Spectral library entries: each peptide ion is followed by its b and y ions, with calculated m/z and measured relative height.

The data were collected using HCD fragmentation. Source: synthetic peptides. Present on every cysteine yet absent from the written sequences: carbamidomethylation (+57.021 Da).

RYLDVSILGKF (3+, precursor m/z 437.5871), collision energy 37
166.086	35	y1
294.181	15	y2
320.172	7	b2
351.203	23	y3
433.256	7	b3
464.287	16	y4
548.283	100	b4
647.351	18	b5
734.383	18	b6

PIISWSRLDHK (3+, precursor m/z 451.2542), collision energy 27
147.113	11	y1
211.144	39	b2
284.172	37	y2
324.228	5	b3
399.199	1	y3
411.260	1	b4
420.740	1	b7^2+
471.251	4	y7^2+
512.283	1	y4
514.767	24	y8^2+
534.795	16	b9^2+
571.309	100	y9^2+
603.325	5	b10^2+
627.851	36	y10^2+
668.384	1	y5
755.416	3	y6
941.495	3	y7
1028.527	7	y8
1068.584	3	b9

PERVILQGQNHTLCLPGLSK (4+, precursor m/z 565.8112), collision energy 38
147.113	25	y1
192.106	5	b3^2+
227.103	3	b2
234.145	49	y2
241.640	12	b4^2+
251.155	16	y5^2+
298.182	30	b5^2+
347.229	10	y3
354.724	13	b6^2+
383.204	22	b3
404.250	18	y4
418.753	7	b7^2+
424.898	3	b11^3+
447.264	3	b8^2+
458.581	4	b12^3+
482.272	34	b4
496.276	2	b13^3+
501.303	100	y5
511.293	2	b9^2+
563.308	3	y10^2+
595.356	63	b5
614.387	8	y6
620.329	1	y11^2+
636.844	8	b11^2+
687.368	12	b12^2+
705.377	1	b19^3+
708.440	31	b6
712.869	11	y13^2+
721.728	3	y19^3+
743.910	10	b13^2+
774.418	10	y7
823.925	9	b14^2+
833.441	3	y15^2+
836.499	5	b7
880.467	2	b15^2+
887.502	8	y8
893.520	3	b8
988.550	7	y9
1021.579	3	b9
1125.609	2	y10
1135.622	3	b10

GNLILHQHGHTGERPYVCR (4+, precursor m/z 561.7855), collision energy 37
172.072	49	b2
175.119	26	y1
285.156	23	b3
335.150	4	y2
434.218	9	y3
490.234	8	y12^3+
490.243	8	y7^2+
518.753	8	y8^2+
569.277	23	y9^2+
578.606	44	y14^3+
597.281	5	y4
616.301	23	y15^3+
637.807	14	y10^2+
666.317	60	y11^2+
694.334	19	y5
734.847	100	y12^2+
798.876	55	y13^2+
867.406	24	y14^2+

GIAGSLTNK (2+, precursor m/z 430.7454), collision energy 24
147.113	4	y1
171.113	30	b2
242.150	6	b3
261.156	2	y2
299.171	1	b4
345.693	6	y7^2+
362.203	3	y3
475.287	3	y4
562.320	6	y5
619.341	28	y6
690.378	100	y7

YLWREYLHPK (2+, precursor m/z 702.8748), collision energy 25
147.113	4	y1
244.166	100	y2
381.224	8	y3
494.309	3	y4
581.296	26	b8^2+
629.822	4	b9^2+
657.372	3	y5
911.441	2	b6
1024.525	16	b7
1161.584	97	b8

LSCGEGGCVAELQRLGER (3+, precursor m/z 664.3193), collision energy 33
175.119	9	y1
201.123	13	b2
436.259	6	y7^2+
474.267	2	y4
536.299	9	y9^2+
585.833	5	y10^2+
665.848	8	y11^2+
694.359	20	y12^2+
722.870	89	y13^2+
787.391	23	y14^2+
815.887	100	b15^2+
815.902	100	y15^2+
871.511	2	y7
895.917	53	y16^2+
939.433	46	y17^2+
1233.524	5	b12
1387.711	1	y12

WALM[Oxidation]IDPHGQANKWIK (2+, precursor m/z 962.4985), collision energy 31
147.113	4	y1
258.124	33	b2
260.197	17	y2
371.208	21	b3
446.276	16	y3
518.243	32	b4
574.371	4	y4
589.825	16	y10^2+
631.327	6	b5
746.354	23	b6
759.451	4	y6
777.398	3	y13^2+
832.904	7	b14^2+
869.459	5	y15^2+
889.446	6	b15^2+
944.531	17	y8
1081.590	7	y9
1178.643	100	y10
1293.670	19	y11
1406.754	6	y12

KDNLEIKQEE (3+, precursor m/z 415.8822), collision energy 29
148.060	100	y1
244.129	12	b2
358.172	35	b3
405.162	6	y3
471.256	42	b4
485.272	22	b8^2+
533.257	27	y4
549.793	20	b9^2+
600.299	21	b5
646.341	30	y5
713.383	7	b6

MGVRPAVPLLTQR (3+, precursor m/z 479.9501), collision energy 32
175.119	17	y1
189.069	1	b2
271.149	2	b5^2+
288.138	1	b3
303.178	6	y2
306.668	8	b6^2+
356.202	6	b7^2+
364.227	43	y6^2+
404.225	39	y3
404.729	6	b8^2+
444.239	10	b4
517.309	100	y4
541.292	2	b5
612.329	58	b6
625.391	3	y11^2+
630.393	50	y5
653.901	27	y12^2+
711.397	96	b7
727.446	70	y6
921.534	10	b9
994.604	2	y9

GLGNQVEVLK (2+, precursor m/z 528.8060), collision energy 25
147.113	19	y1
171.113	38	b2
228.134	8	b3
260.197	19	y2
342.177	6	b4
358.221	3	y6^2+
359.265	12	y3
415.243	5	y7^2+
443.753	17	y8^2+
470.236	4	b5
488.308	21	y4
500.295	9	y9^2+
569.304	3	b6
587.376	29	y5
698.347	2	b7
715.435	20	y6
797.415	5	b8
829.478	13	y7
886.499	100	y8
910.499	6	b9

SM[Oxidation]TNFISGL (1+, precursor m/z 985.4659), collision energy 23
235.075	4	b2
276.155	2	y3
336.122	3	b3
389.239	2	y4
450.165	15	b4
536.308	9	y5
597.234	85	b5
650.351	7	y6
710.318	100	b6
751.398	12	y7
797.350	33	b7
854.371	16	b8

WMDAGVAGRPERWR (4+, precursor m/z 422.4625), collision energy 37
175.119	58	y1
259.153	14	y3^2+
319.511	2	y7^3+
343.190	15	y8^3+
361.198	25	y2
372.201	16	y5^2+
376.212	10	y9^3+
395.220	28	y10^3+
418.899	37	y11^3+
450.252	3	y6^2+
478.762	15	y7^2+
500.921	2	y13^3+
514.281	100	y8^2+
517.299	7	y3
563.815	20	y9^2+
592.326	70	y10^2+
627.844	46	y11^2+
646.342	7	y4
685.358	36	y12^2+
743.395	16	y5
1027.554	3	y8

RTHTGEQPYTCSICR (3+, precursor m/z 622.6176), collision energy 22
175.119	3	y1
248.635	1	b4^2+
258.156	1	b2
277.146	1	b5^2+
335.150	3	y2
341.667	7	b6^2+
348.152	3	y5^2+
395.215	6	b3
398.676	6	y6^2+
405.696	100	b7^2+
448.234	4	y3
454.223	15	b8^2+
496.263	2	b4
528.734	70	y8^2+
535.266	12	y4
535.754	25	b9^2+
553.284	2	b5
586.278	14	b10^2+
592.763	4	y9^2+
657.284	3	y10^2+
666.294	3	b11^2+
682.327	14	b6
695.296	23	y5
709.810	3	b12^2+
736.319	3	y12^2+
766.352	1	b13^2+
796.344	37	y6
804.848	1	y13^2+
810.385	47	b7
846.367	2	b14^2+
959.407	9	y7
1056.460	38	y8
1070.501	2	b9
1171.549	1	b10
1184.519	1	y9